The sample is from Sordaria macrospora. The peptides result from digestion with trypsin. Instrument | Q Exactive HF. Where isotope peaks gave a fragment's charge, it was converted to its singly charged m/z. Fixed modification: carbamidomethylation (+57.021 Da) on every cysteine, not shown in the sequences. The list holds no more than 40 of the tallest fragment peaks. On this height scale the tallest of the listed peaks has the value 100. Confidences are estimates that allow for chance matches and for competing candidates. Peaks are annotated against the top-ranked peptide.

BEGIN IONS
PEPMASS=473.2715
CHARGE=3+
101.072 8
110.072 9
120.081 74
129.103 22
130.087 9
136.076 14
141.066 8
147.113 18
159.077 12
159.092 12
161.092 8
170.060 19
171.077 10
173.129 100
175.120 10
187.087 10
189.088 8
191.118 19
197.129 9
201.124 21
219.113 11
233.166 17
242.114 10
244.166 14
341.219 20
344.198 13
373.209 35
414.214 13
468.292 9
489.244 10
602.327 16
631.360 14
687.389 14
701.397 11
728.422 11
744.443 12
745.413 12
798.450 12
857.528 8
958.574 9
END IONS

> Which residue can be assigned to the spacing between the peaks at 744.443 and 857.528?
The observed gap, 113.085, agrees with the residue mass of leucine or isoleucine (L/I), 113.084.

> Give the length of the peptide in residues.
The peptide is 13 residues long.

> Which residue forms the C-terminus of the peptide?
K (lysine).

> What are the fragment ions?
173.129 is a2, 373.209 is int(SATI), 129.103 is y1-H2O, 201.124 is b2, 147.113 is y1, 136.076 is immonium Y, 631.360 is y5, 414.214 is int(IYH), 744.443 is y6, 110.072 is immonium H, 958.574 is y8, 468.292 is y4, 130.087 is y1-NH3, 857.528 is y7

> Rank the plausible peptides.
{"TVTSATIIYHLAK": "secure, 99%"}

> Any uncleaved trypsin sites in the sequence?
No, none.

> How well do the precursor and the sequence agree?
m/z (calc) = 473.2732; error = -3.5 ppm.

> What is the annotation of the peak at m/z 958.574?
m/z 958.574 represents y8, namely the last 8 residues (TIIYHLAK), charge 1+.